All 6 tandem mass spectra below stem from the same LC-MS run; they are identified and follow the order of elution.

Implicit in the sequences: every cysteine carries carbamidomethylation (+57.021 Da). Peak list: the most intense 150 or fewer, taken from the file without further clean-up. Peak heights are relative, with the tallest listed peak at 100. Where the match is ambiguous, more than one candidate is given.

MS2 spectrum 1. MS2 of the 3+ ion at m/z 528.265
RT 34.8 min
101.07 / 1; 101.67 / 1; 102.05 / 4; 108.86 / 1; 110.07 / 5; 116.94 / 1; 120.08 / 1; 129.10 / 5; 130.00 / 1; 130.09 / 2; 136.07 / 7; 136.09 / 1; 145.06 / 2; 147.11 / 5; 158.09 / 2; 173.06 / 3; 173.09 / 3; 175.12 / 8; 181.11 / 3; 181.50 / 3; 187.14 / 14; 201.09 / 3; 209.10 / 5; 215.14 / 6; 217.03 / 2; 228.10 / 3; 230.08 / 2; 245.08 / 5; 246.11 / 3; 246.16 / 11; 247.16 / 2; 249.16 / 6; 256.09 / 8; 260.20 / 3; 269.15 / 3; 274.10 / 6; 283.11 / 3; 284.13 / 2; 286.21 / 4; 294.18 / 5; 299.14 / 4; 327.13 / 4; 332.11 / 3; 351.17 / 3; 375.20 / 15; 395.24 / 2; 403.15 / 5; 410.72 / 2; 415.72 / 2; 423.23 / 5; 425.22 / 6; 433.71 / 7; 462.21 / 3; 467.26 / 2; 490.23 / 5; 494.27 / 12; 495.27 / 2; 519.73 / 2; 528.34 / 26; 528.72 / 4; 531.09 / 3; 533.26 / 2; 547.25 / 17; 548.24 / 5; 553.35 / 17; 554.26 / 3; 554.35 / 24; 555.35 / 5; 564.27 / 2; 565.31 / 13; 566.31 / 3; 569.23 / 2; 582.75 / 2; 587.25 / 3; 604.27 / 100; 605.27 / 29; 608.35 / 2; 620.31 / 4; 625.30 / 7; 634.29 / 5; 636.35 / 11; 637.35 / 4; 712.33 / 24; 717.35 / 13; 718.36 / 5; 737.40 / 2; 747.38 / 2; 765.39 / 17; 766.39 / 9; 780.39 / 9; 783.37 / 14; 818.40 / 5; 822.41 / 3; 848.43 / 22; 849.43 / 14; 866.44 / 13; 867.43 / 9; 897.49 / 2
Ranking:
1. TLAHAAAETLGGDEAR (0.99)
Modified residues: none; Formula: C65H107N21O25; Matched intensity: 59%; Cleavages seen: 13 of 15; Protein's organism: Toxoplasma gondii
Matched peaks:
- E immonium, 102.05
- H immonium, 110.07
- y1-NH3, 158.09
- int AE-CO, 173.09
- y1, 175.12
- int AH-CO, 181.11
- a2, 187.14
- int AE, 201.09
- int AH, 209.10
- b2, 215.14
- int GGD, 230.08
- int DE, 245.08
- y2, 246.16
- y2 M+1, 247.16
- int AHAA, 351.17
- y3, 375.20
- a4, 395.24
- b4, 423.23
- y4, 490.23
- b5, 494.27
- b5 M+1, 495.27
- y5, 547.25
- b6, 565.31
- b6 M+1, 566.31
- y6-NH3, 587.25
- y6, 604.27
- y6 M+1, 605.27
- a7, 608.35
- b7, 636.35
- b7 M+1, 637.35
- y7, 717.35
- y7 M+1, 718.36
- b8-H2O, 747.38
- b8, 765.39
- b8 M+1, 766.39
- y8, 818.40
- b9-H2O, 848.43
- b9-H2O M+1, 849.43
- b9, 866.44
- b9 M+1, 867.43
Likely co-fragmented peptide: DGTASAEMFK [z=2] - y1 147.11, b2 173.06, b3 274.10, y2 294.18, y3 425.22, y4 554.26, y5 625.30, y6 712.33, y7 783.37

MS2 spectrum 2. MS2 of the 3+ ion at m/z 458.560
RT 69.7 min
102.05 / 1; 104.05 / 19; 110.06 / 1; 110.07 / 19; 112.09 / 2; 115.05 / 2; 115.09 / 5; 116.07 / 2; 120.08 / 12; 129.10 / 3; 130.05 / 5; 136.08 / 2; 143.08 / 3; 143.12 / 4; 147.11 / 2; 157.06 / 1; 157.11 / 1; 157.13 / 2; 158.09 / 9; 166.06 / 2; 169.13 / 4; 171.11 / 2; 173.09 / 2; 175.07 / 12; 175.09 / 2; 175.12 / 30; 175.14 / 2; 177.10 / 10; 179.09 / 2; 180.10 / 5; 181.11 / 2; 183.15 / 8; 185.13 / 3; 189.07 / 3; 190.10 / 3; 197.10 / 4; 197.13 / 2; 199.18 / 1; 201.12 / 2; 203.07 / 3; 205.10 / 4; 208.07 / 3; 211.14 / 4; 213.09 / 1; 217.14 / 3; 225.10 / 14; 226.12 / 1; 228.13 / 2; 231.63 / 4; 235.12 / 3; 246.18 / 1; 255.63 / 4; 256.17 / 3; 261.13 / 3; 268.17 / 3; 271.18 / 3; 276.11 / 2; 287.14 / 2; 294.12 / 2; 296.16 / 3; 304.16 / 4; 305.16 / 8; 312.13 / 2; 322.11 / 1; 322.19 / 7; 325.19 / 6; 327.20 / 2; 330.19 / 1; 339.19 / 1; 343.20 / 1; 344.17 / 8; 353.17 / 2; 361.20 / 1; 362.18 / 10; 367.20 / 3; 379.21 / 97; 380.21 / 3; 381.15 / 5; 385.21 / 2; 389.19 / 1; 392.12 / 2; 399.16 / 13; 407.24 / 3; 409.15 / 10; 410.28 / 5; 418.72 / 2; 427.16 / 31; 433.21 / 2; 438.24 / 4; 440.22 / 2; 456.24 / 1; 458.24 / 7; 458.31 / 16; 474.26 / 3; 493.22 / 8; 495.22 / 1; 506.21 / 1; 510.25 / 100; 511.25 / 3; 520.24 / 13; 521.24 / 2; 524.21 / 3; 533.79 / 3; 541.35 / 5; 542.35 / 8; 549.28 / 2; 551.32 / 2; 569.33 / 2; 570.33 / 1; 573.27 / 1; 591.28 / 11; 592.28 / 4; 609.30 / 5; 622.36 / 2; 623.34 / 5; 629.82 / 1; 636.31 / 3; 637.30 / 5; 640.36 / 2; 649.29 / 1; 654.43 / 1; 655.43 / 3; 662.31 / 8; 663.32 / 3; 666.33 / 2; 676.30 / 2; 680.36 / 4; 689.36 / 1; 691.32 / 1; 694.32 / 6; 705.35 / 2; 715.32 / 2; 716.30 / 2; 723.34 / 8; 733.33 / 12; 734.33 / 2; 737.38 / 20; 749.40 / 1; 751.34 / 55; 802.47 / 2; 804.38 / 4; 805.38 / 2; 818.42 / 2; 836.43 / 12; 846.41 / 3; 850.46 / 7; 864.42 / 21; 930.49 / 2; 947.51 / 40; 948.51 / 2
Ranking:
1. DSSHPLGGLMGFR (0.99)
Modified residues: none; Formula: C59H92N18O18S; Matched intensity: 73%; Cleavages seen: 11 of 12; Protein's organism: Toxoplasma gondii
Matched peaks:
- M immonium, 104.05
- H immonium, 110.07
- R-NH3 immonium, 112.09
- int GG, 115.05
- F immonium, 120.08
- int LG-CO, 143.12
- y1-H2O, 157.11
- y1-NH3, 158.09
- int LG, 171.11
- a2, 175.07
- y1, 175.12
- int GF-CO, 177.10
- int PL-CO, 183.15
- int MG, 189.07
- int SH-CO, 197.10
- b2, 203.07
- int GF, 205.10
- int PL, 211.14
- int SH, 225.10
- int LGG, 228.13
- int HP, 235.12
- y4(2+), 255.63
- int PLG, 268.17
- int SSH-H2O, 294.12
- y2-NH3, 305.16
- int SSH, 312.13
- y2, 322.19
- int PLGG, 325.19
- y3-H2O, 361.20
- y3-NH3, 362.18
- y3, 379.21
- y3 M+1, 380.21
- a4, 399.16
- b4-H2O, 409.15
- b4, 427.16
- y9(2+), 474.26
- y4-NH3, 493.22
- y4, 510.25
- y4 M+1, 511.25
- b5, 524.21
- b12-H2O(2+), 591.28
- a6, 609.30
- y5, 623.34
- y12(2+), 629.82
- b6, 637.30
- b7-H2O, 676.30
- y6, 680.36
- b7, 694.32
- a8, 723.34
- b8-H2O, 733.33
- y7, 737.38
- b8, 751.34
- a9, 836.43
- b9-H2O, 846.41
- y8, 850.46
- b9, 864.42
- y9-NH3, 930.49
- y9, 947.51

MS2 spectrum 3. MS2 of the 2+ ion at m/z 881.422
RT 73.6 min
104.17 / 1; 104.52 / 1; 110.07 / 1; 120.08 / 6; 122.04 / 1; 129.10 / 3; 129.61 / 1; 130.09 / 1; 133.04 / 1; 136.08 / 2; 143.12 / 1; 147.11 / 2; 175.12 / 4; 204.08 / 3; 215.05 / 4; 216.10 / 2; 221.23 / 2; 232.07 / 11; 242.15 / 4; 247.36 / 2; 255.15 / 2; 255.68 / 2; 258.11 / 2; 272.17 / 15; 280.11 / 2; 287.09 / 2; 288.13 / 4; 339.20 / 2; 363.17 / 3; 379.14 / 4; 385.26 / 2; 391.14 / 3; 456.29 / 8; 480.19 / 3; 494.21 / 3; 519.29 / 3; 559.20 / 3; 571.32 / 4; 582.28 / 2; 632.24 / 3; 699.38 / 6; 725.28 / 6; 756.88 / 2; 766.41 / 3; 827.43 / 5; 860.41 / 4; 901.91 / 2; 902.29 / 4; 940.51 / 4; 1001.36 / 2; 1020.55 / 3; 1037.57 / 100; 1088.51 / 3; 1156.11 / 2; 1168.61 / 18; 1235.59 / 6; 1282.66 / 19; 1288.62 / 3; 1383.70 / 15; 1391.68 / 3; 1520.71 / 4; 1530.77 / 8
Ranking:
1. ACFTNMPLQQDALPR (0.99)
Modified residues: only the fixed ones; Formula: C75H120N22O23S2; Matched intensity: 77%; Cleavages seen: 13 of 14; Protein's organism: Toxoplasma gondii
Matched peaks:
- F immonium, 120.08
- C(cam) immonium, 133.04
- y1, 175.12
- a2, 204.08
- int TN, 216.10
- b2, 232.07
- int LQ, 242.15
- y2-NH3, 255.15
- y2, 272.17
- int PLQ, 339.20
- int FTN, 363.17
- b3, 379.14
- y3, 385.26
- y4, 456.29
- b4, 480.19
- int FTNM, 494.21
- y9(2+), 519.29
- y5, 571.32
- y6, 699.38
- b6, 725.28
- y13-H2O(2+), 756.88
- y7, 827.43
- y8, 940.51
- y9-NH3, 1020.55
- y9, 1037.57
- y10, 1168.61
- y11, 1282.66
- y12, 1383.70
- y13, 1530.77

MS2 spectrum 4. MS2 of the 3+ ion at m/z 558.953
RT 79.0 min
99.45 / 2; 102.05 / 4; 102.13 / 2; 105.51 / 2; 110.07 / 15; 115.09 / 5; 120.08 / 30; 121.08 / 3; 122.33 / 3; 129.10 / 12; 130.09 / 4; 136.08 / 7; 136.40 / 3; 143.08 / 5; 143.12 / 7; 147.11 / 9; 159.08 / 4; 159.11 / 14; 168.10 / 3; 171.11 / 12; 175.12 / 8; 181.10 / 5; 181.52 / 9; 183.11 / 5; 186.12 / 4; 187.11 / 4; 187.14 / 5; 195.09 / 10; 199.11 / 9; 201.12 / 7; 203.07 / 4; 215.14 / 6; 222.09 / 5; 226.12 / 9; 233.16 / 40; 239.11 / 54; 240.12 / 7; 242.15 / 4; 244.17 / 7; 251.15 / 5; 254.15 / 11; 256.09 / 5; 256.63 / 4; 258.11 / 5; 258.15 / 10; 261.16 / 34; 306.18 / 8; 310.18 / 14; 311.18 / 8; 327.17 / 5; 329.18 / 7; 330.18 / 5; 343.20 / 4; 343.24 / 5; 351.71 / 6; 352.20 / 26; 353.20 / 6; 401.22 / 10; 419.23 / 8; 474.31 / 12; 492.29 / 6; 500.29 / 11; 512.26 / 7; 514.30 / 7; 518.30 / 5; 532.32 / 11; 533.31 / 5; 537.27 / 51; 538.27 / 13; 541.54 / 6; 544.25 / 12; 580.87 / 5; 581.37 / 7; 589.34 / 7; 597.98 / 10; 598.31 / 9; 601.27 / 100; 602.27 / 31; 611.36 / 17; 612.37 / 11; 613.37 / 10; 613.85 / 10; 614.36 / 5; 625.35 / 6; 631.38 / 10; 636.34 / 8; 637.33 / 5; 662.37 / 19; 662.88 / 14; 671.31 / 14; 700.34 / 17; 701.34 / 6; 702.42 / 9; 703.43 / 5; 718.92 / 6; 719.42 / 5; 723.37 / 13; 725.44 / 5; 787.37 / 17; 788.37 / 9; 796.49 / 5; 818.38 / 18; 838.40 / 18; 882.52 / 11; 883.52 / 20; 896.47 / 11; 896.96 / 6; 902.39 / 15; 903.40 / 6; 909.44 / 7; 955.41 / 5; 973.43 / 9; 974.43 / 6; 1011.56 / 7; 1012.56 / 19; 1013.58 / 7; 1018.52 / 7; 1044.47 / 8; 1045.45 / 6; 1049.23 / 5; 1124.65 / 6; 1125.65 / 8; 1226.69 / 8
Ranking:
1. LFLSAVAADSVGSM[Oxidation]YK (0.99)
Modified residues: oxidation on M14; Formula: C75H119N17O24S; Matched intensity: 44%; Cleavages seen: 11 of 15; Protein's organism: Toxoplasma gondii
Matched peaks:
- F immonium, 120.08
- F immonium M+1, 121.08
- y1-H2O, 129.10
- y1-NH3, 130.09
- Y immonium, 136.08
- y1, 147.11
- a2, 233.16
- int AVA, 242.15
- int AAD, 258.11
- int SAV, 258.15
- b2, 261.16
- y2, 310.18
- int SAVA, 329.18
- int FLSA, 419.23
- b5-H2O, 514.30
- b5, 532.32
- y5-CH4SO, 537.27
- y5-CH4SO M+1, 538.27
- y4, 544.25
- y5, 601.27
- y5 M+1, 602.27
- b6, 631.38
- y6-CH4SO, 636.34
- y6, 700.34
- y6 M+1, 701.34
- b7, 702.42
- b7 M+1, 703.43
- y7-CH4SO, 723.37
- y7, 787.37
- y7 M+1, 788.37
- y8-CH4SO, 838.40
- y8, 902.39
- y8 M+1, 903.40
- y9-H2O, 955.41
- y9, 973.43
- y9 M+1, 974.43
- y10, 1044.47

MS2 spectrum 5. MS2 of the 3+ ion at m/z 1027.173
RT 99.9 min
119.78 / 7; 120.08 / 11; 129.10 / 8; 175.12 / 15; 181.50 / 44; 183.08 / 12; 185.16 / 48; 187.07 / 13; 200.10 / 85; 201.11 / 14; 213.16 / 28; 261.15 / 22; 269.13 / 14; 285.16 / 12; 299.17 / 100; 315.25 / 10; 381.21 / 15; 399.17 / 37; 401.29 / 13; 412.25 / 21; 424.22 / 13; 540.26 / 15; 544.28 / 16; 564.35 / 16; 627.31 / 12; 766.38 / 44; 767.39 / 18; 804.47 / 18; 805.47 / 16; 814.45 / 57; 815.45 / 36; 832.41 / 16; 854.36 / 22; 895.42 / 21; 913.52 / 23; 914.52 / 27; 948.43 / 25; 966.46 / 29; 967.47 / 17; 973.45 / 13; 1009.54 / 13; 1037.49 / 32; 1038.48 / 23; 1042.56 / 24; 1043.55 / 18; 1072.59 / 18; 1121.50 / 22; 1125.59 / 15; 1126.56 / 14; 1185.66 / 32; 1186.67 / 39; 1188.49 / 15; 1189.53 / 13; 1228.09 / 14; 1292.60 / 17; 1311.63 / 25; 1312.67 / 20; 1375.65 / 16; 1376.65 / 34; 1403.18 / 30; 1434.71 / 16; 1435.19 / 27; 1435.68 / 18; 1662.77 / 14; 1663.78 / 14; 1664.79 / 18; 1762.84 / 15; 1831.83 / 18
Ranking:
1. LVGQVLGHPGNLPDCFGEM[Oxidation]EVSYYLLR (0.90)
Modified residues: oxidation on M19; Formula: C138H211N35O41S2; Matched intensity: 31%; Cleavages seen: 11 of 26; Protein's organism: Toxoplasma gondii
Matched peaks:
- F immonium, 120.08
- y1, 175.12
- a2, 185.16
- b2, 213.16
- int PGN, 269.13
- int VGQ, 285.16
- b4-NH3, 381.21
- y3, 401.29
- y4, 564.35
- b8, 804.47
- b8 M+1, 805.47
- y6, 814.45
- y6 M+1, 815.45
- y7, 913.52
- y8, 1042.56
- y8 M+1, 1043.55
- b11, 1072.59
- y9-CH4SO, 1125.59
- b12, 1185.66
- b12 M+1, 1186.67
- y11, 1375.65
Likely co-fragmented peptide: AQVLPPSGVEGDDFGEGDDDQTITPWDVQAAEGGIDYNK [z=4] - b2 200.10, y2 261.15, b3 299.17, b4 412.25, y3 424.22, y9 966.46, y10 1037.49, y15 1662.77

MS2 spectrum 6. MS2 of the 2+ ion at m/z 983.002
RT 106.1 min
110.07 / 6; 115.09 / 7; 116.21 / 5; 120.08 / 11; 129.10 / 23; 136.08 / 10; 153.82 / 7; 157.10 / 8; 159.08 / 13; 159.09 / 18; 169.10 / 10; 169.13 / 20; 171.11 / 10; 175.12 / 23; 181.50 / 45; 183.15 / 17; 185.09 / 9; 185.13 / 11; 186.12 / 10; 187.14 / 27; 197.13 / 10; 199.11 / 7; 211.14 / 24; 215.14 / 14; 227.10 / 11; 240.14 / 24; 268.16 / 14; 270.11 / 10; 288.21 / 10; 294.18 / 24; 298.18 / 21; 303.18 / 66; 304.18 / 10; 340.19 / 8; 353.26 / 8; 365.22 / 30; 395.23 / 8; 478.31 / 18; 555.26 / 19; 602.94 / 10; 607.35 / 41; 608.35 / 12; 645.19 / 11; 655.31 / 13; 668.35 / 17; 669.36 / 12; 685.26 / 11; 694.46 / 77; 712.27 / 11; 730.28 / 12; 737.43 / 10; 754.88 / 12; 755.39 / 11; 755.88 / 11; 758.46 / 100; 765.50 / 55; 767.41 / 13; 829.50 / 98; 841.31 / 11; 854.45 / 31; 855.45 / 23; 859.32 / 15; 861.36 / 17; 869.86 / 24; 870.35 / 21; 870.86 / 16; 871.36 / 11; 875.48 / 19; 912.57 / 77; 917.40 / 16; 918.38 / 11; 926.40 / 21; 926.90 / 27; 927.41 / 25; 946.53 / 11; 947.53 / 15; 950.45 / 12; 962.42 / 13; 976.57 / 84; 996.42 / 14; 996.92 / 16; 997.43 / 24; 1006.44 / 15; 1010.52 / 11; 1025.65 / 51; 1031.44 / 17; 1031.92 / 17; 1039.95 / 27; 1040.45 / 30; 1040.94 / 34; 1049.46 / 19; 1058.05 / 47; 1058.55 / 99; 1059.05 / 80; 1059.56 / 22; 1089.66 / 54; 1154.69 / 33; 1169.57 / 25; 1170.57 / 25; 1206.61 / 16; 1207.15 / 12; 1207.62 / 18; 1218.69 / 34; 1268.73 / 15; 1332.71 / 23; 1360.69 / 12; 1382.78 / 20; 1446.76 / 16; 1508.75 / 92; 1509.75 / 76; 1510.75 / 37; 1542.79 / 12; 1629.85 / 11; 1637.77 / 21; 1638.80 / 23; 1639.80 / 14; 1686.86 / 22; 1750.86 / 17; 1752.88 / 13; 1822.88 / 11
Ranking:
1. TLGSCNNELFAPLLM[Oxidation]LR (0.99)
Modified residues: oxidation on M15; Formula: C85H141N23O26S2; Matched intensity: 31%; Cleavages seen: 9 of 16; Protein's organism: Toxoplasma gondii
Matched peaks:
- F immonium, 120.08
- y1, 175.12
- a2, 187.14
- b2-H2O, 197.13
- b2, 215.14
- y2, 288.21
- y6-CH4SO, 694.46
- b7-NH3, 730.28
- y6, 758.46
- y7-CH4SO, 765.50
- y7, 829.50
- b8-NH3, 859.32
- y8-CH4SO, 912.57
- y8, 976.57
- y9-CH4SO, 1025.65
- y9, 1089.66
- y10-CH4SO, 1154.69
- y10, 1218.69
- y12-CH4SO, 1382.78
- y12, 1446.76
- y14-CH4SO, 1629.85
- y15-CH4SO, 1686.86
- y15, 1750.86

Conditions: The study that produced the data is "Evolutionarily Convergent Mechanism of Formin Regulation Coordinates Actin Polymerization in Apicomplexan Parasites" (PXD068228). Sample: Toxoplasma gondii ME49. Experimental condition: strain: ME49; extract: in-gel tryptic digest. Proteins were cut into peptides with trypsin. The data come from Orbitrap Eclipse.